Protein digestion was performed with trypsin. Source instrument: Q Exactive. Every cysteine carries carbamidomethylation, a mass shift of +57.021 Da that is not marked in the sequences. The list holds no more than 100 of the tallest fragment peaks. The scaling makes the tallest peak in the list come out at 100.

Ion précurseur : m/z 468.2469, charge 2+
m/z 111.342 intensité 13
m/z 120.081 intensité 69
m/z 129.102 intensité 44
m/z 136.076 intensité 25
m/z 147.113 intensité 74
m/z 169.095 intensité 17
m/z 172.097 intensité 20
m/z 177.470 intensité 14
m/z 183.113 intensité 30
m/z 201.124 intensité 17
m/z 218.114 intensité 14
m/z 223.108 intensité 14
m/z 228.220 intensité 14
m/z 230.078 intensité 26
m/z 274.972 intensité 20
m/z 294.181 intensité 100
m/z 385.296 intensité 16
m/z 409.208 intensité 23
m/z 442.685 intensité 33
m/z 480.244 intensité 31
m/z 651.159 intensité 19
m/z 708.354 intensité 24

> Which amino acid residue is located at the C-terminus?
K, that is, lysine.

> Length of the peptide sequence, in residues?
It contains 8 residues.

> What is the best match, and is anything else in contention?
LNDIADFK
Confidence: 99%

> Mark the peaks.
147.113 (y1), 294.181 (y2), 409.208 (y3), 480.244 (y4), 708.354 (y6), 129.102 (y1-H2O), 230.078 (internal ND), 120.081 (immonium F)